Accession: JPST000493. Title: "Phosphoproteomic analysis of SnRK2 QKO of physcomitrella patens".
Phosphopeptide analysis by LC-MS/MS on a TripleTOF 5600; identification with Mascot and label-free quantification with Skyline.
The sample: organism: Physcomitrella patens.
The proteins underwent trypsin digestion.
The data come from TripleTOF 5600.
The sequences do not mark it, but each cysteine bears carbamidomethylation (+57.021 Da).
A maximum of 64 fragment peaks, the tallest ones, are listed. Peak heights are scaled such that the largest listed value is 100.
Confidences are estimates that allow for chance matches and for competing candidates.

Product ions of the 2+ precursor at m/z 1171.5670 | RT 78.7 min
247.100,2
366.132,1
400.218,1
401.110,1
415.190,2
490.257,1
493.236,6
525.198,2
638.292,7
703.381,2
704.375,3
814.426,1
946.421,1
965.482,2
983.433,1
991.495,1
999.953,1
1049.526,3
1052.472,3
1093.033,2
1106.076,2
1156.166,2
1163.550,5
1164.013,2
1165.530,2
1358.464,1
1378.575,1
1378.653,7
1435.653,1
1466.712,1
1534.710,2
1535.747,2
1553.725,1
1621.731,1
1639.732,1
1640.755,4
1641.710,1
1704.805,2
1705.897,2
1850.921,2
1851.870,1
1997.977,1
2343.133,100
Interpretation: NSDHALPTTDINVSSSPIFVNN
ID confidence: probable, 90%
Modified residues: none
Molecular formula: C100H156N28O37
Precursor error: +0.4 ppm
Matched intensity: 20%
Bonds covered: 8 of 21
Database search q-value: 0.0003
Stretches of unproven order: N1-A5, P7-D10, N12-V13, P17-I18, F19-V20
Fragment annotation: 247.100 [y2], 493.236 [y4], 703.381 [y6], 1704.805 [y16], 525.198 [b5], 638.292 [b6], 1052.472 [b10], 1165.530 [b11], 1378.653 [b13], 1639.732 [b16], 1534.710 [b15-18], 1621.731 [b16-18]